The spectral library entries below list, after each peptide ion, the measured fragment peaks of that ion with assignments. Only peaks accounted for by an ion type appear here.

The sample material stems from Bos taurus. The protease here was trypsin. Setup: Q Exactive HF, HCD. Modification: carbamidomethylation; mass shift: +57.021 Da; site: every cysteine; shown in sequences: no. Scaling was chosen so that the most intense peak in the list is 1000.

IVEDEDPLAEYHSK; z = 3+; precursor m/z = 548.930
147.11 [160] (y1)
185.16 [1000] (a2)
213.16 [268] (b2)
217.08 [190] (int ED-28)
227.07 [115] (int ED-18)
245.08 [163] (int ED)
371.20 [126] (y3)
472.74 [136] (y8^2)
489.15 [157] (int EDED)
534.27 [166] (y4)
663.31 [155] (y5)
701.30 [147] (b6)
734.34 [388] (y6)
798.35 [101] (b7)
847.44 [110] (y7)
944.49 [417] (y8)
P(correct): 99%

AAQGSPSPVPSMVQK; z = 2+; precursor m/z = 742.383
143.08 [193] (b2)
147.11 [141] (y1)
200.10 [159] (int AQ)
374.24 [159] (y3)
415.20 [214] (b5)
689.36 [1000] (y6)
885.48 [349] (y8)
1069.57 [978] (y10)
1213.62 [275] (y12)
P(correct): 99%